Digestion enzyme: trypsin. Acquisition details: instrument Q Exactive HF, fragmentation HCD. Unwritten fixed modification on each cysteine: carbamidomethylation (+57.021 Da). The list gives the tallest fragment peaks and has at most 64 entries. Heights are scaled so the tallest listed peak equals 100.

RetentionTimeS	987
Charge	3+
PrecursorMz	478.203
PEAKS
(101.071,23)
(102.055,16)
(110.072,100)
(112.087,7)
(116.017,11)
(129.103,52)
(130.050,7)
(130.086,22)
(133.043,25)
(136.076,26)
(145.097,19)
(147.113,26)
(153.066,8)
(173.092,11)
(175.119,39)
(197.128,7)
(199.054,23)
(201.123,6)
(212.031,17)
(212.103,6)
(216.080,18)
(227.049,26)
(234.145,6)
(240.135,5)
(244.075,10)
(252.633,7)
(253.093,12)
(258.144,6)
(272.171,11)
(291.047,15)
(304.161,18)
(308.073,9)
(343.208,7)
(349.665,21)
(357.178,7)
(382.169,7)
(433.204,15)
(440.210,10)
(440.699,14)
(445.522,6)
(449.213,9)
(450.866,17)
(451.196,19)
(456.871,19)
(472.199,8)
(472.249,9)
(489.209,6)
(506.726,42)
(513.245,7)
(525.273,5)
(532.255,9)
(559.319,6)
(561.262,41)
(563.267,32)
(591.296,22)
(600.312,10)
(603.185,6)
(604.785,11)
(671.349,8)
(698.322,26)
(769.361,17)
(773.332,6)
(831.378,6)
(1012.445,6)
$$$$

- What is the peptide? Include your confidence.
    CM[Oxidation]IDQAHQEER [99%]

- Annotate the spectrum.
  101.071 (immonium Q), 102.055 (immonium E), 110.072 (immonium H), 112.087 (immonium R-NH3), 133.043 (a1), 175.119 (y1), 244.075 (b2-CH4SO), 304.161 (y2), 308.073 (b2), 349.665 (y5++), 357.178 (internal IDQ), 433.204 (y3), 440.210 (y7-H2O++), 440.699 (y7-NH3++), 449.213 (y7++), 456.871 (precursor-CH4SO+++), 472.199 (precursor-H2O+++), 506.726 (y8++), 561.262 (y4), 563.267 (y9++), 698.322 (y5), 769.361 (y6), 1012.445 (y8)

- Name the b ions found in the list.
  b2.